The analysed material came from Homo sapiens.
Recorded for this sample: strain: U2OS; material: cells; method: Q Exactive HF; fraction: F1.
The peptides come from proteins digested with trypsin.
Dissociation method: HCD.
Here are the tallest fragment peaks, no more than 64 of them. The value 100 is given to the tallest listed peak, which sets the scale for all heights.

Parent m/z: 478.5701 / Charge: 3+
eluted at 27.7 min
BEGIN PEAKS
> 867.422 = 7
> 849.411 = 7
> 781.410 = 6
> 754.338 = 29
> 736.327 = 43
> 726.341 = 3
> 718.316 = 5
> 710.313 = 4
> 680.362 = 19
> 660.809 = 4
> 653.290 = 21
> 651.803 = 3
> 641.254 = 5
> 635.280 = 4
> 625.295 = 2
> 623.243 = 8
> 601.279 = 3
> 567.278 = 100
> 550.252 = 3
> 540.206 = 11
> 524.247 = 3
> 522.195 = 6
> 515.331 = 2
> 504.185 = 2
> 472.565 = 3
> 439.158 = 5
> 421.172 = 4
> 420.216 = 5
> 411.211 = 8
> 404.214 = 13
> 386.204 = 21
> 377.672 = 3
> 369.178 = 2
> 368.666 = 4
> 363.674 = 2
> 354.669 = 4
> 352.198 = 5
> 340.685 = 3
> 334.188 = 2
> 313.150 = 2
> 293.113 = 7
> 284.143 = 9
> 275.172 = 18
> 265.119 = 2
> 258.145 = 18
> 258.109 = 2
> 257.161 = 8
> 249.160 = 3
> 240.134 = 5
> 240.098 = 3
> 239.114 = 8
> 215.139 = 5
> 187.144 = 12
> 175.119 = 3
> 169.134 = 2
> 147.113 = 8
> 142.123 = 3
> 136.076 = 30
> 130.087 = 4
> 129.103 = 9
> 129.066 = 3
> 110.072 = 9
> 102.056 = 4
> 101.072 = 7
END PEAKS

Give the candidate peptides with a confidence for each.
ITHN[+0.9840]GETLYEQK (prob. 99%)

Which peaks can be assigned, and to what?
- y1+, 147.11
- y2+, 275.17
- y3+, 404.21
- y4+, 567.28
- y4++, 284.14
- y5+, 680.36
- y5++, 340.69
- y6+, 781.41
- y11++, 660.81
- b2+, 215.14
- b3+, 352.20
- b5+, 524.25
- b6+, 653.29
- b7+, 754.34
- b7++, 377.67
- b8+, 867.42
- y1-H2O+, 129.10
- y1-NH3+, 130.09
- y2-H2O+, 257.16
- y2-NH3+, 258.15
- y3-H2O+, 386.20
- y4-NH3+, 550.25
- y10-H2O++, 601.28
- y11-H2O++, 651.80
- b3-H2O+, 334.19
- b6-H2O+, 635.28
- b7-H2O+, 736.33
- b7-H2O++, 368.67
- b8-H2O+, 849.41
- a2+, 187.14
- a6+, 625.30
- a7+, 726.34
- precursor-H2O+++, 472.57
- int(TH), 239.11
- int(EQ-H2O), 240.10
- int(EQ), 258.11
- int(YE-CO), 265.12
- int(YE), 293.11
- int(YEQ), 421.17
- int(HN[+0.9840]GE), 439.16
- Q immonium, 101.07
- E immonium, 102.06
- H immonium, 110.07
- Y immonium, 136.08

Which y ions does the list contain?
y1, y2, y3, y4, y5, y6 and y11.

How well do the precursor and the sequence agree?
The m/z should be 478.5684 in theory, so the error is +3.5 ppm.

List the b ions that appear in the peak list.
b2, b3, b5, b6, b7 and b8.